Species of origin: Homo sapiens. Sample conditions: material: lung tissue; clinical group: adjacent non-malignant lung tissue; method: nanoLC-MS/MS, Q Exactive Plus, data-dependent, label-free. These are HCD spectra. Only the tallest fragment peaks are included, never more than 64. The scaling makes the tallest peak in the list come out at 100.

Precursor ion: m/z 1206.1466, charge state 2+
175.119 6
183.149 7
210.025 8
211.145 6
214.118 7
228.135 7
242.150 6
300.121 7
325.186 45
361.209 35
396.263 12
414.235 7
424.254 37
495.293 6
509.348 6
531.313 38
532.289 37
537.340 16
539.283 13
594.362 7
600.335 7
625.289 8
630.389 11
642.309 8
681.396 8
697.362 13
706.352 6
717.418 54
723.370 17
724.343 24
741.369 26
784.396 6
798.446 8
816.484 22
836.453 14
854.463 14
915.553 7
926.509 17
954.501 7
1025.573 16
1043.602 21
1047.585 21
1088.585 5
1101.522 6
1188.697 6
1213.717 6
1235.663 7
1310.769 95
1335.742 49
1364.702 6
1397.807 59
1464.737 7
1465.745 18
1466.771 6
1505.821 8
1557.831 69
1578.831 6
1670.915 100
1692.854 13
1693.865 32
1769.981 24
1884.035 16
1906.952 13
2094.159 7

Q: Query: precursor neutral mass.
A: 2410.279 Da, obtained as 2 × (m/z − 1.00728).

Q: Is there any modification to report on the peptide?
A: Yes, record carbamidomethylation on C9.

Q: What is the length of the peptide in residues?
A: Residue count: 23.

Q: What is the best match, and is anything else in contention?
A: DTTPLNVLC[Carbamidomethyl]SPGIQVVSVGIKDV - 99%

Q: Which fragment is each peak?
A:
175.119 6 ?
183.149 7 int(PL-CO)
210.025 8 ?
211.145 6 int(PL)
214.118 7 int(NV)
228.135 7 int(LN)
242.150 6 int(IQ)
300.121 7 b3-H2O+
325.186 45 int(PLN)
361.209 35 y3+
396.263 12 ?
414.235 7 int(QVVS)
424.254 37 int(PLNV)
495.293 6 int(PGIQV)
509.348 6 ?
531.313 38 y5+
532.289 37 ?
537.340 16 int(PLNVL)
539.283 13 ?
594.362 7 int(PGIQVV)
600.335 7 ?
625.289 8 b6-NH3+
630.389 11 y6+
642.309 8 b6+
681.396 8 ?
697.362 13 ?
706.352 6 ?
717.418 54 y7+
723.370 17 b7-H2O+
724.343 24 b7-NH3+
741.369 26 ?
784.396 6 ?
798.446 8 ?
816.484 22 y8+
836.453 14 b8-H2O+
854.463 14 b8+
915.553 7 y9+
926.509 17 ?
954.501 7 ?
1025.573 16 ?
1043.602 21 y10+
1047.585 21 y20++
1088.585 5 ?
1101.522 6 b10+
1188.697 6 ?
1213.717 6 y12+
1235.663 7 ?
1310.769 95 y13+
1335.742 49 ?
1364.702 6 ?
1397.807 59 y14+
1464.737 7 ?
1465.745 18 ?
1466.771 6 ?
1505.821 8 ?
1557.831 69 y15+
1578.831 6 ?
1670.915 100 y16+
1692.854 13 ?
1693.865 32 ?
1769.981 24 y17+
1884.035 16 y18+
1906.952 13 ?
2094.159 7 y20+

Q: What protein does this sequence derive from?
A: Collagen alpha-1(VI) chain (COL6A1, P12109), residues 737 to 759.

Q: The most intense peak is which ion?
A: mz=1670.915; ion=y16+; description=the last 16 residues (LCSPGIQVVSVGIKDV), charge 1+

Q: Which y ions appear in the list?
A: y3, y5, y6, y7, y8, y9, y10, y12, y13, y14, y15, y16, y17, y18 and y20.

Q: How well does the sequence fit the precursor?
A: Error +0.4 ppm vs. calculated m/z 1206.1462.